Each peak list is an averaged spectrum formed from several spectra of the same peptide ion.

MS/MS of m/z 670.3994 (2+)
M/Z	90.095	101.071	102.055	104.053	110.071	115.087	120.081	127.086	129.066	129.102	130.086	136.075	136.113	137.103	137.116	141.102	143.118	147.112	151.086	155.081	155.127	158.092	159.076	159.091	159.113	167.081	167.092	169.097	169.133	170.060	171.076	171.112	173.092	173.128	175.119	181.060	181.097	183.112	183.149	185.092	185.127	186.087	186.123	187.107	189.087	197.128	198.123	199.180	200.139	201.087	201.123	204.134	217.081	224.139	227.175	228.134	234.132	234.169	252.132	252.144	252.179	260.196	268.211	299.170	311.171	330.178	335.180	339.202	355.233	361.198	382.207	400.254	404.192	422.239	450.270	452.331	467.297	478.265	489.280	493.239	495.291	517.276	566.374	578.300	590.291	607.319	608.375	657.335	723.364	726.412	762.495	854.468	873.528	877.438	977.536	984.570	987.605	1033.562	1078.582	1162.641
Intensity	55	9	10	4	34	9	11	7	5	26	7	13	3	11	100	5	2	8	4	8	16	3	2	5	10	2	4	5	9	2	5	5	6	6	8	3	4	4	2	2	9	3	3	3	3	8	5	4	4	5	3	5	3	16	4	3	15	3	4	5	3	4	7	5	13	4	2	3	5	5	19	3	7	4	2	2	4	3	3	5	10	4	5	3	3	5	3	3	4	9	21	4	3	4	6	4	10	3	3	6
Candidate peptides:
1. TDK[Label:13C(6)15N(2)]PQPVNALLK[Label:13C(6)15N(2)] (90%)
Formula: C47[13C]12H102N12[15N]4O18
Theoretical neutral mass: 1338.7842 Da
Intensity explained: 24%
Backbone bonds with an ion: 7 of 11
From protein: Outer membrane protein TolC (tolC, P02930)
Identified fragments:
y1-H2O	137.116
y7	762.495
y1	155.127
y9	987.605
imm. Q	101.071
y2	268.211
y5	566.374
b2	217.081
b5	578.300
a2	189.087
y8-NH3	873.528
y4	452.331
b3-H2O	335.180

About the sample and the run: Sample source (organism): Escherichia coli. Fragmentation | HCD.